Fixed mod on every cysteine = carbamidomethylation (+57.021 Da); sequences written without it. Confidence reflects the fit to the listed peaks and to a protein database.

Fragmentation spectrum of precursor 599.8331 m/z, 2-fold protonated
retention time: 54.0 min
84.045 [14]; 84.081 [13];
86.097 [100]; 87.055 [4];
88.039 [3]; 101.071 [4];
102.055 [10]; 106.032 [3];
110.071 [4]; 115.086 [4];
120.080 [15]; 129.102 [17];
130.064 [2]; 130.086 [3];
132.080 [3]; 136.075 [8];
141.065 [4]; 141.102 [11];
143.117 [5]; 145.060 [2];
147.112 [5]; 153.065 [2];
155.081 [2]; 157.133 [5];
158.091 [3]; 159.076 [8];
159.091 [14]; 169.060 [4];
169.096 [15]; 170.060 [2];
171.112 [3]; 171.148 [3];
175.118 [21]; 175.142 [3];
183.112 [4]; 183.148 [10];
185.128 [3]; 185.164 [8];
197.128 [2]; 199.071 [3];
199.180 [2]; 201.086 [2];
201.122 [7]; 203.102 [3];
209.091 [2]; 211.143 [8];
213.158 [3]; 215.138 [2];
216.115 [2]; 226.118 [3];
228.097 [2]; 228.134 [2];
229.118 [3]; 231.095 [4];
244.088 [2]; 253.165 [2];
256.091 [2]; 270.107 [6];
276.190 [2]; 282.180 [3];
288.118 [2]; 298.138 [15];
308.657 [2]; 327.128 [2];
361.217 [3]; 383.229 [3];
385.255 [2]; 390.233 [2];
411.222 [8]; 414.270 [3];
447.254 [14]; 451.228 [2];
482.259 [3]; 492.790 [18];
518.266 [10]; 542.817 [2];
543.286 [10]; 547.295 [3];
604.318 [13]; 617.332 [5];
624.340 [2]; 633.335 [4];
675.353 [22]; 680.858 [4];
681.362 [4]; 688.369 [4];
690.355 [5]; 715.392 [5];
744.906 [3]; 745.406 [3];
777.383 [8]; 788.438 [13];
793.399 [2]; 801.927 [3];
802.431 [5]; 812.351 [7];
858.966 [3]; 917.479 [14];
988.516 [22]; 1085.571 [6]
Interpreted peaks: {"84.045": "Imm-E-H2O", "86.097": "Imm-L/I", "102.055": "Imm-E", "141.102": "internal PA-CO", "157.133": "internal LA-CO", "158.091": "y1-NH3", "159.091": "Imm-W", "169.096": "internal PA", "175.118": "y1", "183.148": "a2", "185.128": "internal LA", "201.086": "internal AE", "211.143": "b2", "282.180": "b3", "298.138": "internal PAE", "361.217": "y3", "383.229": "a4", "411.222": "b4", "482.259": "internal PAELA", "543.286": "y10^2+", "547.295": "y4", "604.318": "y5", "675.353": "y6", "788.438": "y7", "917.479": "y8", "988.516": "y9", "1085.571": "y10"}
ID: LPAELAGWSVR [99%]
PTMs: none
Formula: C55H87N15O15
Calculated mass: 1197.6506 Da
Bond coverage: 9 of 10
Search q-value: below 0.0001
Protein: Cell division control protein 73 C-terminal domain-containing protein (PTTT1_LOCUS8496, A0A8J9S3T6)
Protein's organism: Phaeodactylum tricornutum
Precursor neutral mass: 1197.652 Da

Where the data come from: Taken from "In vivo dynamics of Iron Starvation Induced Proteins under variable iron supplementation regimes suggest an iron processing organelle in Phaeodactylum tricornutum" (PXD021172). Taxon: Phaeodactylum tricornutum. Recorded for this sample: material: cells. Digestion was done with trypsin. The instrument in this experiment was Q Exactive Plus.